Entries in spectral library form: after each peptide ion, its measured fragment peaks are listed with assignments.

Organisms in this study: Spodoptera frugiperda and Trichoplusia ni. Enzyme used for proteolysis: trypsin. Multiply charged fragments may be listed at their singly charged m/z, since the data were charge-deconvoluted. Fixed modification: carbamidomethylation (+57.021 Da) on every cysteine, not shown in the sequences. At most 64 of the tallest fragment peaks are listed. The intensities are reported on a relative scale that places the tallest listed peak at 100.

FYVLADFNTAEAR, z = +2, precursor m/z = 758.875
#1 110.072	13.7
#2 120.081	53.0 imm(F)
#3 129.102	30.4
#4 130.087	7.6
#5 133.043	9.2
#6 136.076	61.0 imm(Y)
#7 147.113	14.1
#8 169.134	8.4
#9 175.119	22.6 y1
#10 183.055	9.3
#11 183.149	10.5
#12 185.165	16.6
#13 187.144	11.5
#14 199.108	10.3
#15 201.124	10.4
#16 211.144	15.2
#17 213.160	12.0
#18 215.139	15.8
#19 217.082	10.8
#20 227.103	17.4
#21 229.117	9.0
#22 234.145	16.3
#23 235.145	8.8
#24 240.134	20.9
#25 246.156	19.4 y2
#26 254.113	12.5 internal-AEA-H2O
#27 263.139	26.4
#28 272.124	13.2 internal-AEA
#29 283.144	100.0 a2
#30 298.173	12.2
#31 311.139	78.8 b2
#32 312.155	32.2
#33 324.227	14.8
#34 330.165	15.4
#35 347.228	17.7
#36 349.173	8.1
#37 355.198	9.4
#38 373.172	14.1 internal-TAEA
#39 410.208	19.8 b3
#40 411.262	7.6
#41 438.197	7.9
#42 454.271	12.4
#43 456.209	12.5
#44 474.219	9.9
#45 482.262	21.7
#46 541.303	11.4
#47 545.291	29.3
#48 557.366	37.0
#49 567.354	9.2
#50 569.292	15.9
#51 595.344	18.6
#52 644.396	11.4
#53 661.327	9.3 y6
#54 724.366	8.1
#55 808.394	35.6 y7
#56 823.433	13.0
#57 828.482	43.5
#58 829.485	85.1
#59 923.420	33.4 y8
#60 927.554	7.8
#61 928.554	21.9
#62 994.458	53.3 y9
#63 1107.544	44.7 y10
#64 1206.613	22.4 y11
Chance of being right: 99%

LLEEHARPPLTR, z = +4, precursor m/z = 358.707
#1 110.072	29.5 imm(H)
#2 112.087	7.9 imm(R-NH3)
#3 115.087	6.2
#4 120.081	28.0
#5 129.102	29.4
#6 130.087	11.7
#7 133.043	14.4
#8 136.076	43.8
#9 138.055	8.9
#10 147.113	20.0
#11 158.093	8.2 y1-NH3
#12 169.134	10.7
#13 171.149	5.6
#14 175.087	5.2
#15 175.119	62.5 y1
#16 185.071	6.2
#17 185.165	7.5
#18 197.129	19.8 internal-LT-H2O
#19 199.181	16.8 a2
#20 210.640	13.4
#21 215.139	32.6 internal-LT
#22 218.150	8.1
#23 229.134	7.1
#24 233.132	12.4
#25 243.134	11.0 internal-LE
#26 244.166	17.3
#27 247.108	11.7
#28 249.098	6.0
#29 254.161	12.2 internal-RP
#30 261.126	12.5
#31 274.155	18.6
#32 277.177	5.3
#33 310.213	12.8
#34 341.218	60.5
#35 351.214	8.0 internal-RPP
#36 361.183	32.3
#37 375.213	7.5
#38 405.751	31.8 y7²⁺
#39 414.272	10.0
#40 456.295	33.9
#41 462.246	12.1
#42 486.304	8.4 y4
#43 491.310	17.3
#44 500.354	9.8
#45 519.303	24.2
#46 553.346	8.8
#47 569.267	6.0
#48 578.374	10.9
#49 583.356	33.4 y5
#50 605.281	8.3
#51 618.347	17.3
#52 651.427	26.0
#53 739.458	9.9 y6
#54 781.411	29.3
#55 793.470	6.8 y7-NH3
#56 930.527	11.4 y8-NH3
#57 947.549	100.0 y8
#58 1058.583	24.9 y9-H2O
#59 1075.592	16.2
#60 1076.597	56.5 y9
#61 1170.604	5.3
#62 1187.626	42.8 y10-H2O
#63 1205.638	76.3 y10
#64 1318.719	5.3 y11
Chance of being right: 99%

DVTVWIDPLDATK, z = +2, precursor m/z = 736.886
#1 110.072	4.5
#2 120.081	7.5
#3 127.087	4.6
#4 129.103	10.8 y1-H2O
#5 130.087	6.0 y1-NH3
#6 147.113	13.5 y1
#7 155.118	5.2
#8 158.093	7.7
#9 159.077	6.9 internal-DA-CO
#10 159.092	19.0 imm(W)
#11 173.129	36.9 internal-VT-CO
#12 175.119	31.9
#13 183.113	6.7 internal-VT-H2O
#14 183.149	5.1 internal-PL-CO
#15 185.092	5.3
#16 187.072	9.0 internal-DA
#17 187.108	55.1 a2
#18 199.181	10.2
#19 201.124	29.5 internal-VT
#20 203.103	13.3
#21 211.145	4.4 internal-PL
#22 215.103	39.5 b2
#23 227.176	4.3
#24 231.098	31.8
#25 242.150	12.1
#26 248.161	5.4 y2
#27 257.162	12.9
#28 262.140	4.6
#29 272.176	10.0
#30 274.188	44.2
#31 286.156	6.4 internal-VW
#32 298.140	100.0 b3-H2O
#33 307.057	5.3
#34 314.208	6.7
#35 316.151	37.1 b3
#36 319.198	13.0 y3
#37 326.171	24.2 internal-IDP
#38 344.182	5.5
#39 369.215	6.3
#40 375.224	5.0
#41 397.209	33.2 b4-H2O
#42 401.204	5.8 internal-LDAT
#43 415.209	6.9
#44 434.226	13.4 y4
#45 441.199	7.1 internal-DPLD
#46 464.095	4.3
#47 472.241	4.2
#48 498.258	6.1 internal-PLDAT
#49 512.235	6.6
#50 514.288	5.2
#51 559.346	4.7
#52 626.355	10.1 y6-H2O
#53 644.362	85.7 y6
#54 759.389	25.8 y7
#55 775.421	7.3
#56 787.440	8.0
#57 872.472	18.7 y8
#58 888.506	11.6
#59 935.517	7.0
#60 983.553	4.5
#61 1001.589	9.1
#62 1058.553	31.2 y9
#63 1071.573	9.3
#64 1219.645	4.3
Chance of being right: 99%

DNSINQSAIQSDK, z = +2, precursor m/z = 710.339
#1 110.072	6.7
#2 129.102	15.5 y1-H2O
#3 130.086	8.1 y1-NH3
#4 132.077	5.2
#5 143.045	4.2
#6 147.113	18.3 y1
#7 155.118	7.0
#8 173.129	20.6 internal-SI-CO
#9 175.119	3.4
#10 184.072	3.2
#11 185.056	15.1
#12 195.040	6.0
#13 198.087	4.0 internal-QS-H2O
#14 201.123	5.7 internal-SI
#15 202.082	11.8 a2
#16 212.067	14.9 b2-H2O
#17 213.051	11.4 b2-NH3
#18 216.098	5.9 internal-QS
#19 226.082	6.1
#20 230.077	77.1 b2
#21 242.150	6.1 internal-IQ
#22 243.109	18.2 internal-NQ
#23 262.140	12.6 y2
#24 271.104	6.6
#25 281.088	10.1
#26 282.071	14.3
#27 289.114	13.4 a3
#28 297.155	5.2
#29 299.099	100.0 b3-H2O
#30 300.080	4.5 b3-NH3
#31 313.114	4.5 internal-QSD-H2O
#32 317.109	49.4 b3
#33 331.125	6.2 internal-QSD
#34 349.173	43.8 y3
#35 355.196	5.1
#36 366.141	5.2
#37 367.162	14.3
#38 383.164	11.4
#39 384.196	5.0
#40 385.171	13.7
#41 394.173	4.0
#42 400.219	5.0 internal-QSAI
#43 401.177	7.1 internal-NQSA
#44 412.184	11.2 b4-H2O
#45 459.220	15.6 y4-H2O
#46 460.204	27.4 y4-NH3
#47 477.229	44.3 y4
#48 497.236	5.3
#49 514.263	6.1
#50 590.315	27.1 y5
#51 646.367	15.3
#52 661.353	22.9 y6
#53 730.365	5.3
#54 748.383	49.3 y7
#55 858.431	4.2 y8-H2O
#56 859.417	16.2 y8-NH3
#57 876.441	14.3 y8
#58 955.446	11.5
#59 972.472	3.0 y9-H2O
#60 973.459	17.1 y9-NH3
#61 990.484	65.2 y9
#62 1001.456	2.9
#63 1103.568	9.6 y10
#64 1190.604	6.7 y11
Chance of being right: 99%

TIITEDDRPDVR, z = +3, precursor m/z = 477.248
#1 110.072	5.8
#2 112.087	2.1 imm(R-NH3)
#3 115.087	2.4
#4 120.081	14.9
#5 129.102	15.9
#6 130.086	9.8
#7 136.076	10.8
#8 142.097	2.6
#9 142.123	7.9
#10 143.118	5.7
#11 147.113	18.0
#12 158.092	3.8 y1-NH3
#13 169.133	2.8
#14 175.119	19.9 y1
#15 183.113	4.1
#16 186.091	1.9
#17 187.144	100.0 a2
#18 197.128	4.3 b2-H2O
#19 199.180	8.9 internal-II-CO
#20 201.123	3.2
#21 203.102	2.0
#22 215.139	17.9 b2
#23 227.175	2.9 internal-II
#24 228.170	2.2
#25 231.114	9.2
#26 234.145	2.5
#27 246.181	12.0
#28 247.108	7.4
#29 248.111	8.2
#30 249.121	3.6
#31 257.161	4.5 y2-NH3
#32 274.187	96.1 y2
#33 276.108	2.5
#34 294.181	2.9
#35 369.188	7.3 internal-DRP
#36 441.217	3.5
#37 458.263	2.0
#38 484.215	11.1 internal-DDRP
#39 486.269	4.4 y4
#40 524.254	2.1
#41 547.285	4.2
#42 599.231	2.2
#43 611.284	7.3
#44 636.455	2.2
#45 642.367	13.0 y5
#46 675.278	2.9
#47 708.439	24.9
#48 727.448	6.3
#49 730.336	2.5
#50 757.395	9.7 y6
#51 806.392	1.8
#52 829.330	11.0
#53 840.530	3.5
#54 870.432	3.6
#55 872.420	2.2 y7
#56 924.407	2.0
#57 942.416	34.4
#58 951.540	4.4
#59 984.437	1.8 y8-NH3
#60 1039.601	4.9
#61 1042.473	2.2
#62 1085.488	2.2 y9-NH3
#63 1102.511	9.5 y9
#64 1215.595	20.3 y10
Chance of being right: 99%